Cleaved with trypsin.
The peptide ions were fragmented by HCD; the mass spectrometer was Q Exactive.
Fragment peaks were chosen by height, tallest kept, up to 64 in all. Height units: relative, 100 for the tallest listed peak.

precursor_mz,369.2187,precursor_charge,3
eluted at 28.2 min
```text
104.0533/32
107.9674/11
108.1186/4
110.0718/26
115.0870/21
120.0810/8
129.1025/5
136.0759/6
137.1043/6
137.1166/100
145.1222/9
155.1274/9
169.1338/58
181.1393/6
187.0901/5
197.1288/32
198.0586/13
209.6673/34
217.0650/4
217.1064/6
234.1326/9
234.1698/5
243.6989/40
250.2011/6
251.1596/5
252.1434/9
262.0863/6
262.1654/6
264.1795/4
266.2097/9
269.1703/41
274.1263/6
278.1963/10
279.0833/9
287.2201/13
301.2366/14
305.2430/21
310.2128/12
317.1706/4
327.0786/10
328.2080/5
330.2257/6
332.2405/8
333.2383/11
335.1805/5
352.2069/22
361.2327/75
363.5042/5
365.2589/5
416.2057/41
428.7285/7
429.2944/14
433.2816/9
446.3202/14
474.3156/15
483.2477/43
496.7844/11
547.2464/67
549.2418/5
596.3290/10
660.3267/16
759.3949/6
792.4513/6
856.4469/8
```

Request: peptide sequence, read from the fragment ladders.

Precursor m/z 369.2187, charge 3+, neutral mass 1104.634 Da.

In the y series, reading runs from the C-terminus and begins at water plus a proton (19.018):
y1 155.1274: +136.1096 = K(+8.01)
y2 269.1703: +114.0429 = N
y3 416.2057: +147.0354 = M(+15.99)
y4 547.2464: +131.0407 = M
y5 660.3267: +113.0803 = L/I
y6 759.3949: +99.0682 = V
y7 856.4469: +97.0520 = P
MH+ - last y ion: 249.19 = an open gap

We read the b series from the N-terminus, starting from a proton (1.007):
b 250.2011: +249.1938 = an open gap
b 446.3202: +196.1191 = tentatively P + V, order unknown

So far the sequence reads {249.1938}PVLMM(ox)NK(+8), with masses in place of the unread parts. L = Leu or Ile.

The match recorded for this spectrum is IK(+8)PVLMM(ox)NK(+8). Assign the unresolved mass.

IK(+8) weighs 249.193, for the gap of 249.1938.
Calculated mass 1104.637 Da; observed 1104.634 Da.

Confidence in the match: 0.98
Explained peaks:
immonium M: 104.0533
y1-H2O+: 137.1166
y1+: 155.1274
b2+: 250.2011
y2-H2O+: 251.1596
y2-NH3+: 252.1434
y2+: 269.1703
y4++: 274.1263
internal PVL: 310.2128
b3-NH3+: 330.2257
internal K(+8)PV: 333.2383
y3-CH4SO+: 352.2069
y3+: 416.2057
y7++: 428.7285
b4-NH3+: 429.2944
b4+: 446.3202
y4-CH4SO+: 483.2477
y8++: 496.7844
y4+: 547.2464
y5-CH4SO+: 596.3290
y5+: 660.3267
y6+: 759.3949
y7-CH4SO+: 792.4513
y7+: 856.4469